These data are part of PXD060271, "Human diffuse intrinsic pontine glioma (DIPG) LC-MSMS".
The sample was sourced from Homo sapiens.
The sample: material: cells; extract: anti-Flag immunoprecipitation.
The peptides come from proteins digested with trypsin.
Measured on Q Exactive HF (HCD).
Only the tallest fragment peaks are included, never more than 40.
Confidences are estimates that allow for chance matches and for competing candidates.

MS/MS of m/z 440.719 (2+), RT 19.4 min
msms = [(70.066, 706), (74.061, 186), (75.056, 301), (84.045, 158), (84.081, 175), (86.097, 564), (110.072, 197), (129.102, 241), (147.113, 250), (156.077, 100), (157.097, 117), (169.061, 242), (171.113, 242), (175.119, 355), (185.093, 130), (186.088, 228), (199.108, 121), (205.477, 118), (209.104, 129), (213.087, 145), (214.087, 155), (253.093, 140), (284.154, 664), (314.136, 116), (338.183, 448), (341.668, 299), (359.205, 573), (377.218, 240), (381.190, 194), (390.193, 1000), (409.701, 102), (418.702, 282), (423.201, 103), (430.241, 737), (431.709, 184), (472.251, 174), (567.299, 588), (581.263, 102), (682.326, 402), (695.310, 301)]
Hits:
- TPDHAPSR 99%
Modifications: none
Chemical formula: C36H57N13O13
Calculated mass: 879.4199 Da
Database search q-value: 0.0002
From protein: DNA-directed RNA polymerase III subunit RPC3 (POLR3C, Q9BUI4)
Measured neutral mass: 879.423 Da
Residues whose order the peaks leave open: P6-S7
Identified fragments:
175.119 → y1
359.205 → y3
430.241 → y4
567.299 → y5
284.154 → y5^2
682.326 → y6
341.668 → y6^2
390.193 → y7^2
199.108 → b2
314.136 → b3
381.190 → y7-H2O^2
74.061 → a1
171.113 → a2
431.709 → precursor-H2O^2
157.097 → internal PS-CO
185.093 → internal PS
209.104 → internal HA
213.087 → internal PD
253.093 → internal DH
70.066 → immonium P
110.072 → immonium H